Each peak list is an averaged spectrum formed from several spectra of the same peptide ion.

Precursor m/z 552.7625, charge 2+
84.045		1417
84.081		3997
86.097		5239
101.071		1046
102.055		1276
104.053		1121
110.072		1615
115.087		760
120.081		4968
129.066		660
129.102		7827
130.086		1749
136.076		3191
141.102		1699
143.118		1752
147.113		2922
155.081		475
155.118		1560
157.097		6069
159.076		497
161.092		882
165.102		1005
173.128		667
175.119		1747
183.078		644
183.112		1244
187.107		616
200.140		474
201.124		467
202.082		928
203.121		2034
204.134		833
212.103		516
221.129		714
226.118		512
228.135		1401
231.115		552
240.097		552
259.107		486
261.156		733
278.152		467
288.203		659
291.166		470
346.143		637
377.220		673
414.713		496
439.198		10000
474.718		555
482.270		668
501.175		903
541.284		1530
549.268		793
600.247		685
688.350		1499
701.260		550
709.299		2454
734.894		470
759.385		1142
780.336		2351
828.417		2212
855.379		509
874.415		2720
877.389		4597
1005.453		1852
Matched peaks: 84.081 -> immonium K-NH3 | 101.071 -> int(GA-CO) | 104.053 -> immonium M | 129.066 -> int(GA) | 129.102 -> a2 | 130.086 -> y1-NH3 | 147.113 -> y1 | 157.097 -> b2 | 200.140 -> a3 | 203.121 -> int(VM-CO) | 226.118 -> int(GAP) | 228.135 -> b3 | 231.115 -> int(VM) | 278.152 -> y2 | 346.143 -> int(DVM) | 377.220 -> y3 | 439.198 -> y8 2+ | 474.718 -> y9 2+ | 501.175 -> int(PAC(cam)GD) | 549.268 -> y5 | 600.247 -> int(PAC(cam)GDV) | 709.299 -> y6 | 780.336 -> y7 | 877.389 -> y8 | 1005.453 -> y10
ID: VGAPAC(cam)GDVMK
Reliability: confident
Chemical formula: C45H77N13O15S2
Theoretical neutral mass: 1103.5104 Da
Matched intensity: 53%
Bonds covered: 9 of 10
Protein match: Iron-sulfur cluster assembly scaffold protein IscU (iscU, P0ACD4)
Order not shown by the fragments: G7-D8

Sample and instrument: Sample organism: Escherichia coli. The experiment used HCD for fragmentation.